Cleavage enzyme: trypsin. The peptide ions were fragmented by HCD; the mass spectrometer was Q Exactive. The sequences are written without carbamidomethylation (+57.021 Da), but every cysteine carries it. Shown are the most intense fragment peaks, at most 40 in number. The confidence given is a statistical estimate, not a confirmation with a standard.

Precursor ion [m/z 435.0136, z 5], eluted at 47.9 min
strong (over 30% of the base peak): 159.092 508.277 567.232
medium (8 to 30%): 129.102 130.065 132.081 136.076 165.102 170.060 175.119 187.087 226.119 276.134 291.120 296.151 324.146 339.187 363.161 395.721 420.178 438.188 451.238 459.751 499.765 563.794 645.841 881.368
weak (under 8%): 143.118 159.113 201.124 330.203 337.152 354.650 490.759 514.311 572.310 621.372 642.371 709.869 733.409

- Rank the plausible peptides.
  HWNEWGAFQPQMQSLRR
P(correct): 99%

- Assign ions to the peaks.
    175.119 y1
  330.203 y5²⁺
  395.721 y6²⁺
  459.751 y7²⁺
  508.277 y8²⁺
  339.187 y8³⁺
  572.310 y9²⁺
  645.841 y10²⁺
  709.869 y12²⁺
  324.146 b2
  438.188 b3
  567.232 b4
  881.368 b7
  514.311 y4-NH3
  642.371 y5-NH3
  451.238 y7-NH3²⁺
  499.765 y8-NH3²⁺
  563.794 y9-NH3²⁺
  420.178 b3-H2O
  296.151 a2
  201.124 int(SL)
  226.119 int(QP)
  276.134 int(FQ)
  159.092 Imm-W

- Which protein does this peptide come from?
  Beta-crystallin B1 (CRYBB1, P53674), residues 215 to 231.